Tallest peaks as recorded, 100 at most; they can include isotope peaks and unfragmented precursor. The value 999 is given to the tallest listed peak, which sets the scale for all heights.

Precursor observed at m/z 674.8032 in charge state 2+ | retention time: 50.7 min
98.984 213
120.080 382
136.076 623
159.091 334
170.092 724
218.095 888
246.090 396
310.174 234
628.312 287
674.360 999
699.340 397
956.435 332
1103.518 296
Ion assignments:
ion	m/z
y2	310.174
y6	628.312
y7	699.340
y10	956.435
y11	1103.518
b2	246.090
a2	218.095
imm. F	120.080
imm. Y	136.076
Top hit: NMFDAAAGFGGYK [highly likely, 90%]
Theoretical neutral mass: 1347.5918 Da | Precursor error: +0.1 ppm | Bonds covered: 5 of 12 | Neutral mass: 1347.592 Da | Cleavage: one end was not made by the enzyme

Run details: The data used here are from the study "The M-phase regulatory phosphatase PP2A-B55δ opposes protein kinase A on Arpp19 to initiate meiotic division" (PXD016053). In terms of species, the sample is from Xenopus laevis. The study asks which phosphatase dephosphorylates Arpp19 at serine 109 to release Xenopus oocytes from prophase arrest in response to progesterone, and identifies PP2A-B55δ. Proteomic analysis by LC-MS/MS was used in support of this work. Peptides were generated by digestion with trypsin. The peptides were measured on Q Exactive Plus.